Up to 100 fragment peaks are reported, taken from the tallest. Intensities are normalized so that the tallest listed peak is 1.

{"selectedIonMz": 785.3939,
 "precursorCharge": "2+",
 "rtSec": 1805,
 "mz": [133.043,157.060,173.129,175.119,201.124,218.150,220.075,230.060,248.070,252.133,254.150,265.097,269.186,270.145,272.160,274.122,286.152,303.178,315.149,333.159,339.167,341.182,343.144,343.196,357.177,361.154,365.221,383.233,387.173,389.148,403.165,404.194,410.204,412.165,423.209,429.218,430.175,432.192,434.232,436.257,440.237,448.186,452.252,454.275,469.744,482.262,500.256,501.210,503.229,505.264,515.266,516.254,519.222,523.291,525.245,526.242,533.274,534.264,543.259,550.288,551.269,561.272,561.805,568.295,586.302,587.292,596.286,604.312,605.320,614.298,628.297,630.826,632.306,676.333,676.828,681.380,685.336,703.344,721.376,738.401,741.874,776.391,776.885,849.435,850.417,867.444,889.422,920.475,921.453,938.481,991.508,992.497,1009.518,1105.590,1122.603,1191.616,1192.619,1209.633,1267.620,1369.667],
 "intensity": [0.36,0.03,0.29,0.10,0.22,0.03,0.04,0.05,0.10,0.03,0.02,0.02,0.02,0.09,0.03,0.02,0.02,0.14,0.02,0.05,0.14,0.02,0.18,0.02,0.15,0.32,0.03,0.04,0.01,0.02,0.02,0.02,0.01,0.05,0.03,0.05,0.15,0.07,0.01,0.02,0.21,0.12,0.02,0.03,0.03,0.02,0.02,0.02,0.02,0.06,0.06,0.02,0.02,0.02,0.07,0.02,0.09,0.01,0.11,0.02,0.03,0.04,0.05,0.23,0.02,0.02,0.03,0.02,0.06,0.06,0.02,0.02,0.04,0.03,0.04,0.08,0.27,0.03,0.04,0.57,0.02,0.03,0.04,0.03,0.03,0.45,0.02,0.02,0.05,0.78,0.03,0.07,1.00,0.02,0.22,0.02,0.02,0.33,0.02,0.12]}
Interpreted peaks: 1009.518 y9, 938.481 y8, 738.401 y6, 867.444 y7, 133.043 Imm-C(cam), 1209.633 y11, 361.154 b3, 173.129 a2, 685.336 y12 2+, 568.295 y4, 1122.603 y10, 201.124 b2, 440.237 y3, 343.144 b3-H2O, 430.175 b4-H2O, 303.178 y2, 448.186 b4, 1369.667 y12, 543.259 b5-H2O, 248.070 internal C(+57.02)S, 175.119 y1, 533.274 a5, 681.380 y5, 432.192 internal C(+57.02)SLA, 992.497 y9-NH3, 614.298 b6-H2O, 505.264 y9 2+, 605.320 y11 2+, 561.805 y10 2+, 230.060 internal C(+57.02)S-H2O, 921.453 y8-NH3, 333.159 a3, 632.306 b6, 721.376 y6-NH3, 676.828 y12-NH3 2+, 776.885 p-NH3 2+, 220.075 internal C(+57.02)S-CO, 561.272 b5, 469.744 y8 2+, 423.209 y3-NH3, 850.417 y7-NH3, 272.160 internal SLA, 849.435 y7-H2O, 991.508 y9-H2O, 551.269 y4-NH3, 776.391 p-H2O 2+, 676.333 y12-H2O 2+, 703.344 b7, 274.122 internal LC(+57.02), 604.312 a6, 1192.619 y11-H2O isotope, 1191.616 y11-H2O, 741.874 y13 2+, 920.475 y8-H2O, 286.152 y2-NH3, 254.150 internal SLA-H2O, 550.288 y4-H2O, 343.196 internal SLAA, 1267.620 b12
Likeliest peptide: SLC(+57.02)SLAAEGIQHQR - 0.99
Modifications: carbamidomethylation on C3 | Calculated mass: 1568.7729 Da | Matched intensity: 86% | Precursor neutral mass: 1568.773 Da

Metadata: Sample conditions: run type: standard. Note that fragmentation was by HCD. Sample: chemically synthesised peptides.